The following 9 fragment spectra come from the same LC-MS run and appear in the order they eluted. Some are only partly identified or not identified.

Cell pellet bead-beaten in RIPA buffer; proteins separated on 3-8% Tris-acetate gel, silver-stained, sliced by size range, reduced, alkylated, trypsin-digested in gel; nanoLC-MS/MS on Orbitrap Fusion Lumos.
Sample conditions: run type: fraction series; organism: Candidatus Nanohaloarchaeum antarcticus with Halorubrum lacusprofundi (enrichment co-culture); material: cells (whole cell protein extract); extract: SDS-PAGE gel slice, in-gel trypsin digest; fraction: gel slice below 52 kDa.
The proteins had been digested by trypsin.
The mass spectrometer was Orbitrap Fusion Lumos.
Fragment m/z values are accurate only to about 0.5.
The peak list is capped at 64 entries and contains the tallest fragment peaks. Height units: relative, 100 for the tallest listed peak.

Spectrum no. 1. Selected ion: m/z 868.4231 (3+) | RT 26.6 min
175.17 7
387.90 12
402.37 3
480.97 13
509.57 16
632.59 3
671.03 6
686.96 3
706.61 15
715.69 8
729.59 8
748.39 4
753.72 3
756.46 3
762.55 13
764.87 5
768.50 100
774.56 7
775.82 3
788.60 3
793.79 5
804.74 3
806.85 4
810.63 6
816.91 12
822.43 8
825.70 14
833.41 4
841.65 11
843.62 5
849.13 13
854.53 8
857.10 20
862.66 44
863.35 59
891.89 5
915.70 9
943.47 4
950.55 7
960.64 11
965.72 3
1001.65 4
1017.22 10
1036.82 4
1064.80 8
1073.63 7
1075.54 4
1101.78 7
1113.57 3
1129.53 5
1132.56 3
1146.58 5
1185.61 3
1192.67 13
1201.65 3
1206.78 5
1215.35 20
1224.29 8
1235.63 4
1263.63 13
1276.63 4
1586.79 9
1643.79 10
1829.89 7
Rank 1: EGDLRLHELEAH[+57.0215]ADADTAAEARR (strong, 90%)
Mass error: -0.4 ppm | Matched intensity: 58% | Observed mass: 2602.247 Da | Residues whose order the peaks leave open: G2-D3, L4-R5, L6-H7, L9-E10, A15-D16, T17-A18, A19-E20, A21-R22
Assignments:
175.17 7 y1
387.90 12 y7^2+
402.37 3 y3
480.97 13 unknown
509.57 16 unknown
632.59 3 b11^2+
671.03 6 y12^2+
686.96 3 unknown
706.61 15 y13^2+
715.69 8 unknown
729.59 8 b12^2+
748.39 4 unknown
753.72 3 unknown
756.46 3 unknown
762.55 13 unknown
764.87 5 b13^2+
768.50 100 y20^3+
774.56 7 y7
775.82 3 unknown
788.60 3 unknown
793.79 5 unknown
804.74 3 unknown
806.85 4 unknown
810.63 6 unknown
816.91 12 unknown
822.43 8 b14^2+
825.70 14 y22^3+
833.41 4 unknown
841.65 11 unknown
843.62 5 unknown
849.13 13 b15-H2O^2+
854.53 8 unknown
857.10 20 unknown
862.66 44 prec-H2O^3+
863.35 59 unknown
891.89 5 y16^2+
915.70 9 b16^2+
943.47 4 y9-NH3
950.55 7 b8
960.64 11 y9 or y17^2+
965.72 3 unknown
1001.65 4 b18^2+
1017.22 10 y18^2+
1036.82 4 unknown
1064.80 8 unknown
1073.63 7 unknown
1075.54 4 y10
1101.78 7 b20^2+
1113.57 3 unknown
1129.53 5 y11-NH3
1132.56 3 unknown
1146.58 5 y11
1185.61 3 unknown
1192.67 13 b10
1201.65 3 unknown
1206.78 5 unknown
1215.35 20 b22^2+
1224.29 8 unknown
1235.63 4 unknown
1263.63 13 b11
1276.63 4 unknown
1586.79 9 unknown
1643.79 10 b14
1829.89 7 b16

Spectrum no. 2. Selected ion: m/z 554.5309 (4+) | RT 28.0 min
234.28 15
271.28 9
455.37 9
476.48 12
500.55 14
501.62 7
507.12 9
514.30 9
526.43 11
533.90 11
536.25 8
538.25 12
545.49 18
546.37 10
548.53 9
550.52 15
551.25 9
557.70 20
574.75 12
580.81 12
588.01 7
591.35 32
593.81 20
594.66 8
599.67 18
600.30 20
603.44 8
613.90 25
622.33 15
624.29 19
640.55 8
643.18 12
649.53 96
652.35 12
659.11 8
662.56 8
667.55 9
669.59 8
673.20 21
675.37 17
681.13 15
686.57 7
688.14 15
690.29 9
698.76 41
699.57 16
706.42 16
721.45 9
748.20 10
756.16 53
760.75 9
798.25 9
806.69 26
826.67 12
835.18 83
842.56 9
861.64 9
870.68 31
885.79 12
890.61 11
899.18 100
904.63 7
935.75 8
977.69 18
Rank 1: GVNFGAGTNVANLRHDDTTVR as its M+1 isotope (very strong, 99%)
Matched intensity: 47% | Observed mass: 2214.094 Da (M+1 peak) | Residues whose order the peaks leave open: G1-N3, N12-H15, T18-R21
Assignments:
234.28 15 unknown
271.28 9 b3
455.37 9 unknown
476.48 12 y4
500.55 14 unknown
501.62 7 unknown
507.12 9 unknown
514.30 9 unknown
526.43 11 unknown
533.90 11 unknown
536.25 8 unknown
538.25 12 unknown
545.49 18 unknown
546.37 10 unknown
548.53 9 unknown
550.52 15 unknown
551.25 9 unknown
557.70 20 unknown
574.75 12 unknown
580.81 12 unknown
588.01 7 unknown
591.35 32 y5
593.81 20 unknown
594.66 8 unknown
599.67 18 unknown
600.30 20 unknown
603.44 8 b7
613.90 25 y10^2+
622.33 15 unknown
624.29 19 unknown
640.55 8 unknown
643.18 12 unknown
649.53 96 y11^2+
652.35 12 unknown
659.11 8 unknown
662.56 8 unknown
667.55 9 unknown
669.59 8 unknown
673.20 21 unknown
675.37 17 unknown
681.13 15 unknown
686.57 7 unknown
688.14 15 unknown
690.29 9 unknown
698.76 41 y12^2+
699.57 16 unknown
706.42 16 y6
721.45 9 unknown
748.20 10 unknown
756.16 53 y13^2+
760.75 9 unknown
798.25 9 unknown
806.69 26 y14^2+
826.67 12 unknown
835.18 83 y15^2+
842.56 9 unknown
861.64 9 unknown
870.68 31 y16^2+
885.79 12 unknown
890.61 11 unknown
899.18 100 y17^2+
904.63 7 unknown
935.75 8 unknown
977.69 18 unknown

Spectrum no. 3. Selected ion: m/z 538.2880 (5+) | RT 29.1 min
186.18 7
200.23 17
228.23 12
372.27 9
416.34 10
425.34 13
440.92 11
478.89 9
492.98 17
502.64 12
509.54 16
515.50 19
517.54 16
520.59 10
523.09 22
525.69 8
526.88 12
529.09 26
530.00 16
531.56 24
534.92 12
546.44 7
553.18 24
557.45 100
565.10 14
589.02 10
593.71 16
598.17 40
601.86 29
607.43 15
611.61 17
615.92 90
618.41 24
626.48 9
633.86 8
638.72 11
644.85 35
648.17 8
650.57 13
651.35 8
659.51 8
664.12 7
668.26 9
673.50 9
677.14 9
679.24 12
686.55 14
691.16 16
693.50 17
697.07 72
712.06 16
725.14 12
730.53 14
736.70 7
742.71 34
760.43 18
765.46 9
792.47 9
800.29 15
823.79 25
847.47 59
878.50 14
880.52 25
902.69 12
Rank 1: NLAYHGIDRVVFVNAHGGNVQHLR as its M+1 isotope (very strong, 99%)
Matched intensity: 32% | Observed mass: 2686.404 Da (M+1 peak) | Residues whose order the peaks leave open: N1-L2, A3-H5, G6-V11, V13-N14, G17-V20, H22-R24
Assignments:
186.18 7 unknown
200.23 17 a2
228.23 12 b2
372.27 9 unknown
416.34 10 unknown
425.34 13 y3
440.92 11 unknown
478.89 9 unknown
492.98 17 unknown
502.64 12 unknown
509.54 16 y9^2+
515.50 19 unknown
517.54 16 unknown
520.59 10 unknown
523.09 22 unknown
525.69 8 unknown
526.88 12 unknown
529.09 26 unknown
530.00 16 unknown
531.56 24 unknown
534.92 12 unknown
546.44 7 unknown
553.18 24 y4
557.45 100 b15^3+
565.10 14 unknown
589.02 10 unknown
593.71 16 unknown
598.17 40 unknown
601.86 29 y11^2+ or y16^3+
607.43 15 unknown
611.61 17 unknown
615.92 90 unknown
618.41 24 unknown
626.48 9 unknown
633.86 8 unknown
638.72 11 unknown
644.85 35 unknown
648.17 8 unknown
650.57 13 unknown
651.35 8 unknown
659.51 8 unknown
664.12 7 unknown
668.26 9 unknown
673.50 9 unknown
677.14 9 unknown
679.24 12 unknown
686.55 14 unknown
691.16 16 unknown
693.50 17 b12^2+
697.07 72 y19^3+
712.06 16 unknown
725.14 12 y13^2+
730.53 14 unknown
736.70 7 unknown
742.71 34 y20^3+ or b13^2+
760.43 18 unknown
765.46 9 unknown
792.47 9 unknown
800.29 15 b14^2+
823.79 25 unknown
847.47 59 unknown
878.50 14 unknown
880.52 25 y8
902.69 12 unknown

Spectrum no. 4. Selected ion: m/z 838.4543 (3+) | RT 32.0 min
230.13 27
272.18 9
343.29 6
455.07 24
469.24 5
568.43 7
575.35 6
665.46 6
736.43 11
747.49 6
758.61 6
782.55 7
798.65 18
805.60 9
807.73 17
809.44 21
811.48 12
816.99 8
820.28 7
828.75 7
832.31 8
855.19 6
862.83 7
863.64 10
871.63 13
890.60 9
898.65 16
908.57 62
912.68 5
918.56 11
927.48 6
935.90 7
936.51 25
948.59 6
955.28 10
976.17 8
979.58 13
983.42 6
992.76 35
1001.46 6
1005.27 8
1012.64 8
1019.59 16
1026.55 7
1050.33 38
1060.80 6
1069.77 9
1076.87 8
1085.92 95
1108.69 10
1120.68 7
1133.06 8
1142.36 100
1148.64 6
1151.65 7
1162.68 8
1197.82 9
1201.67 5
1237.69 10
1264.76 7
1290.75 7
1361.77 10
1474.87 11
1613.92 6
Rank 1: TQIADLEQPIRVEPLPHAEVEK as its M+1 isotope (very strong, 99%)
Matched intensity: 53% | Observed mass: 2512.341 Da (M+1 peak) | Residues whose order the peaks leave open: T1-Q2, P9-V12, P14-L15, P16-H17, V20-K22
Assignments:
230.13 27 b2
272.18 9 unknown
343.29 6 b3
455.07 24 unknown
469.24 5 unknown
568.43 7 unknown
575.35 6 y5
665.46 6 unknown
736.43 11 unknown
747.49 6 b13^2+
758.61 6 unknown
782.55 7 unknown
798.65 18 y14-H2O^2+ or y21-H2O^3+
805.60 9 unknown
807.73 17 y14^2+
809.44 21 y7
811.48 12 unknown
816.99 8 unknown
820.28 7 unknown
828.75 7 unknown
832.31 8 prec-H2O^3+
855.19 6 unknown
862.83 7 unknown
863.64 10 unknown
871.63 13 y15^2+
890.60 9 unknown
898.65 16 unknown
908.57 62 unknown
912.68 5 unknown
918.56 11 unknown
927.48 6 unknown
935.90 7 y16^2+
936.51 25 unknown
948.59 6 unknown
955.28 10 unknown
976.17 8 unknown
979.58 13 b9-NH3
983.42 6 unknown
992.76 35 y17^2+
1001.46 6 y9-H2O
1005.27 8 b18^2+
1012.64 8 unknown
1019.59 16 y9
1026.55 7 unknown
1050.33 38 y18^2+
1060.80 6 b19-H2O^2+
1069.77 9 b19^2+
1076.87 8 y19-H2O^2+
1085.92 95 y19^2+
1108.69 10 unknown
1120.68 7 unknown
1133.06 8 unknown
1142.36 100 y20^2+
1148.64 6 y10
1151.65 7 unknown
1162.68 8 unknown
1197.82 9 unknown
1201.67 5 unknown
1237.69 10 unknown
1264.76 7 unknown
1290.75 7 unknown
1361.77 10 unknown
1474.87 11 unknown
1613.92 6 y14

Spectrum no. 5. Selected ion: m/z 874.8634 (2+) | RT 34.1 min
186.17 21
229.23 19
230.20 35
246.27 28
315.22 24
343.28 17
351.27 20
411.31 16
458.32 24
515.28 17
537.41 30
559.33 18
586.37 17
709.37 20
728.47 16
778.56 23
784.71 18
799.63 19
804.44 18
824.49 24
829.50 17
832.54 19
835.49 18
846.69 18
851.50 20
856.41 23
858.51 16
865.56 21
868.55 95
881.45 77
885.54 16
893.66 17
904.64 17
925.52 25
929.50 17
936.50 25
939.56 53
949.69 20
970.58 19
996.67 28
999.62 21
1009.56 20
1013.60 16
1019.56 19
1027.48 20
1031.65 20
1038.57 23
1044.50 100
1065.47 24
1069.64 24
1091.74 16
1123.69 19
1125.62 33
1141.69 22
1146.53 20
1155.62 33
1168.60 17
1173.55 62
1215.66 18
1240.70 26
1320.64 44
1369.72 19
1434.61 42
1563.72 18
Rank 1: NAENFEYGDD[+57.0215]WGFK (moderate, 70%); NAENFEYGD[+57.0215]DWGFK (very weak, 5%)
Same sequence; the site is what is uncertain.
Observed mass: 1747.712 Da
Assignments for the leading candidate:
186.17 21 b2
229.23 19 unknown
230.20 35 unknown
246.27 28 unknown
315.22 24 b3
343.28 17 unknown
351.27 20 y3
411.31 16 b4-H2O
458.32 24 unknown
515.28 17 unknown
537.41 30 y4
559.33 18 b5-NH3
586.37 17 unknown
709.37 20 y5
728.47 16 unknown
778.56 23 unknown
784.71 18 unknown
799.63 19 unknown
804.44 18 unknown
824.49 24 y6
829.50 17 unknown
832.54 19 unknown
835.49 18 unknown
846.69 18 unknown
851.50 20 b7-NH3
856.41 23 unknown
858.51 16 unknown
865.56 21 unknown
868.55 95 b7
881.45 77 y7
885.54 16 unknown
893.66 17 unknown
904.64 17 unknown
925.52 25 b8
929.50 17 unknown
936.50 25 unknown
939.56 53 unknown
949.69 20 unknown
970.58 19 unknown
996.67 28 unknown
999.62 21 unknown
1009.56 20 unknown
1013.60 16 unknown
1019.56 19 unknown
1027.48 20 y8-NH3
1031.65 20 unknown
1038.57 23 unknown
1044.50 100 y8
1065.47 24 unknown
1069.64 24 unknown
1091.74 16 unknown
1123.69 19 unknown
1125.62 33 unknown
1141.69 22 unknown
1146.53 20 unknown
1155.62 33 unknown
1168.60 17 unknown
1173.55 62 y9
1215.66 18 unknown
1240.70 26 unknown
1320.64 44 y10
1369.72 19 unknown
1434.61 42 y11
1563.72 18 y12

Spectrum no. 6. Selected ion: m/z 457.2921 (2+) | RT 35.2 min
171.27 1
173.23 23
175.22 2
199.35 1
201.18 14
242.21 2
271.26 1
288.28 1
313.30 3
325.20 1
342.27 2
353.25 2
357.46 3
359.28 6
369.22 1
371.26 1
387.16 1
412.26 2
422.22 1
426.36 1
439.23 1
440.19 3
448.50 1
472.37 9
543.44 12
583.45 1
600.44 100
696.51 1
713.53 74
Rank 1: SLIGAIAIR (strong, 90%)
Mass error: -6.6 ppm | Matched intensity: 89% | Observed mass: 912.570 Da | Residues whose order the peaks leave open: S1-L2, A7-I8
Assignments:
171.27 1 unknown
173.23 23 a2
175.22 2 y1
199.35 1 unknown
201.18 14 b2
242.21 2 unknown
271.26 1 unknown
288.28 1 unknown
313.30 3 unknown
325.20 1 unknown
342.27 2 unknown
353.25 2 unknown
357.46 3 y7^2+
359.28 6 y3
369.22 1 unknown
371.26 1 unknown
387.16 1 unknown
412.26 2 unknown
422.22 1 unknown
426.36 1 unknown
439.23 1 unknown
440.19 3 unknown
448.50 1 unknown
472.37 9 y4
543.44 12 y5
583.45 1 unknown
600.44 100 y6
696.51 1 unknown
713.53 74 y7

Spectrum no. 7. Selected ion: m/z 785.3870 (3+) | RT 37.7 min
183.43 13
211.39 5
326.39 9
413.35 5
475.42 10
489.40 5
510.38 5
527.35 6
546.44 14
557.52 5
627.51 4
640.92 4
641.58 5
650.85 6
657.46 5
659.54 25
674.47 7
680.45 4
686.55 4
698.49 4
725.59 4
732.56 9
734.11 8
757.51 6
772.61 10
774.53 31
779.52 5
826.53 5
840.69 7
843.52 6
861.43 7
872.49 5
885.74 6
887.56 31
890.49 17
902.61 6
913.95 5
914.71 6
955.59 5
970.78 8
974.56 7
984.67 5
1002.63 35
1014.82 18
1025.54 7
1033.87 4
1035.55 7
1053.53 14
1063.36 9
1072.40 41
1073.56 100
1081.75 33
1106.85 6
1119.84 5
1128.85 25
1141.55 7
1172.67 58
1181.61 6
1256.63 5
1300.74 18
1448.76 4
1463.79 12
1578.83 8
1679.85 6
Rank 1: PLDSNFTDYKVADIDLAGWGR as its M+1 isotope (very strong, 99%)
Matched intensity: 78% | Observed mass: 2353.139 Da (M+1 peak) | Residues whose order the peaks leave open: G18-R21
Assignments:
183.43 13 a2
211.39 5 b2
326.39 9 b3
413.35 5 b4
475.42 10 y4
489.40 5 unknown
510.38 5 b5-NH3
527.35 6 b5
546.44 14 y5
557.52 5 unknown
627.51 4 unknown
640.92 4 b11^2+
641.58 5 unknown
650.85 6 y12^2+
657.46 5 b6-NH3
659.54 25 y6
674.47 7 b6
680.45 4 unknown
686.55 4 unknown
698.49 4 unknown
725.59 4 unknown
732.56 9 y13^2+
734.11 8 b13^2+
757.51 6 unknown
772.61 10 unknown
774.53 31 y7
779.52 5 unknown
826.53 5 unknown
840.69 7 y15^2+
843.52 6 unknown
861.43 7 unknown
872.49 5 b8-H2O
885.74 6 unknown
887.56 31 y8
890.49 17 b8
902.61 6 unknown
913.95 5 y16^2+
914.71 6 unknown
955.59 5 unknown
970.78 8 y17^2+
974.56 7 unknown
984.67 5 y9-H2O
1002.63 35 y9
1014.82 18 y18^2+
1025.54 7 a9
1033.87 4 unknown
1035.55 7 b9-H2O
1053.53 14 b9
1063.36 9 y19-H2O^2+
1072.40 41 y19^2+
1073.56 100 y10
1081.75 33 unknown
1106.85 6 unknown
1119.84 5 unknown
1128.85 25 y20^2+
1141.55 7 unknown
1172.67 58 y11
1181.61 6 b10
1256.63 5 unknown
1300.74 18 y12
1448.76 4 b13-H2O
1463.79 12 y13
1578.83 8 y14
1679.85 6 y15

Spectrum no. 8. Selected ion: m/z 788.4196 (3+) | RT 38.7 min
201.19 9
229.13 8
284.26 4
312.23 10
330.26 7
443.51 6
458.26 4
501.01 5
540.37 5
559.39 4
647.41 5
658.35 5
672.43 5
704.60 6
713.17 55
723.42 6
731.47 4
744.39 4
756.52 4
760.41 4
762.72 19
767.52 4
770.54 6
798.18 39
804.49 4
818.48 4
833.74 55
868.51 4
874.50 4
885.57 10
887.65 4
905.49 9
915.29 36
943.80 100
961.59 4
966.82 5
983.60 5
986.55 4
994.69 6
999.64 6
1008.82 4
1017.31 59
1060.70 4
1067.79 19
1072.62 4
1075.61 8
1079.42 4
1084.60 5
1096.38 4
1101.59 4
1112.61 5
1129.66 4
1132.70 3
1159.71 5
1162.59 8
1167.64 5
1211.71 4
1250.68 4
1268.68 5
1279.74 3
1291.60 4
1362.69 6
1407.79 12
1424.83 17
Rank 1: DLTFGYAAVPVVEDVNLRVER as its M+1 isotope (very strong, 99%)
Matched intensity: 73% | Observed mass: 2362.237 Da (M+1 peak) | Residues whose order the peaks leave open: D1-L2, P10-V12, V15-N16, R18-R21
Assignments:
201.19 9 a2
229.13 8 b2
284.26 4 unknown
312.23 10 b3-H2O
330.26 7 b3
443.51 6 unknown
458.26 4 unknown
501.01 5 y8^2+
540.37 5 unknown
559.39 4 y4
647.41 5 unknown
658.35 5 unknown
672.43 5 y5
704.60 6 unknown
713.17 55 y12^2+
723.42 6 unknown
731.47 4 unknown
744.39 4 unknown
756.52 4 unknown
760.41 4 unknown
762.72 19 y13^2+
767.52 4 unknown
770.54 6 unknown
798.18 39 y14^2+
804.49 4 unknown
818.48 4 unknown
833.74 55 y15^2+
868.51 4 y7-NH3
874.50 4 unknown
885.57 10 y7
887.65 4 unknown
905.49 9 unknown
915.29 36 y16^2+
943.80 100 y17^2+
961.59 4 unknown
966.82 5 unknown
983.60 5 y8-NH3
986.55 4 unknown
994.69 6 unknown
999.64 6 unknown
1008.82 4 unknown
1017.31 59 y18^2+
1060.70 4 unknown
1067.79 19 y19^2+
1072.62 4 unknown
1075.61 8 unknown
1079.42 4 unknown
1084.60 5 unknown
1096.38 4 unknown
1101.59 4 unknown
1112.61 5 y9-NH3
1129.66 4 y9
1132.70 3 unknown
1159.71 5 unknown
1162.59 8 unknown
1167.64 5 unknown
1211.71 4 y10-NH3
1250.68 4 unknown
1268.68 5 unknown
1279.74 3 unknown
1291.60 4 unknown
1362.69 6 b13
1407.79 12 y12-NH3
1424.83 17 y12

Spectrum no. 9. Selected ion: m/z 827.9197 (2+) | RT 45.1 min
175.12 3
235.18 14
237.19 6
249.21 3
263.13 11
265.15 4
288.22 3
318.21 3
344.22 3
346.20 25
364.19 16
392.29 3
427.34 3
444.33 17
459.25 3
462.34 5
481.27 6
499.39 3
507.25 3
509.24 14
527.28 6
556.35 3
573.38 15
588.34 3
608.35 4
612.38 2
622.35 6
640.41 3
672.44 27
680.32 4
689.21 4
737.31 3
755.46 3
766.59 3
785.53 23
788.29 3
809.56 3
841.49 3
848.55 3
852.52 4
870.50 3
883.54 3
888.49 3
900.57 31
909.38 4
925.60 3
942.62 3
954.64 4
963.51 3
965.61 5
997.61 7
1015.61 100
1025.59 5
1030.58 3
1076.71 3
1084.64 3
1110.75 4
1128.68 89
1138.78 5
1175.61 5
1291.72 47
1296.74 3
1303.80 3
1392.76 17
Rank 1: DFTYIDDIVEGVVR[+14.0157] (moderate, 65%); DFTYIDDIVE[+14.0157]GVVR (very weak, 5%)
Same sequence; the site is what is uncertain.
Observed mass: 1653.825 Da
Assignments for the leading candidate:
175.12 3 unknown
235.18 14 a2
237.19 6 unknown
249.21 3 unknown
263.13 11 b2
265.15 4 unknown
288.22 3 y2
318.21 3 unknown
344.22 3 unknown
346.20 25 b3-H2O
364.19 16 b3
392.29 3 unknown
427.34 3 y4-NH3
444.33 17 y4
459.25 3 unknown
462.34 5 unknown
481.27 6 unknown
499.39 3 unknown
507.25 3 unknown
509.24 14 b4-H2O
527.28 6 b4
556.35 3 y5-NH3
573.38 15 y5
588.34 3 unknown
608.35 4 unknown
612.38 2 a5
622.35 6 b5-H2O
640.41 3 b5
672.44 27 y6
680.32 4 unknown
689.21 4 unknown
737.31 3 b6-H2O
755.46 3 b6
766.59 3 unknown
785.53 23 y7
788.29 3 unknown
809.56 3 unknown
841.49 3 unknown
848.55 3 unknown
852.52 4 b7-H2O
870.50 3 b7
883.54 3 y8-NH3
888.49 3 unknown
900.57 31 y8
909.38 4 unknown
925.60 3 unknown
942.62 3 unknown
954.64 4 unknown
963.51 3 unknown
965.61 5 unknown
997.61 7 y9-H2O
1015.61 100 y9
1025.59 5 unknown
1030.58 3 unknown
1076.71 3 unknown
1084.64 3 unknown
1110.75 4 y10-H2O
1128.68 89 y10
1138.78 5 unknown
1175.61 5 unknown
1291.72 47 y11
1296.74 3 unknown
1303.80 3 unknown
1392.76 17 y12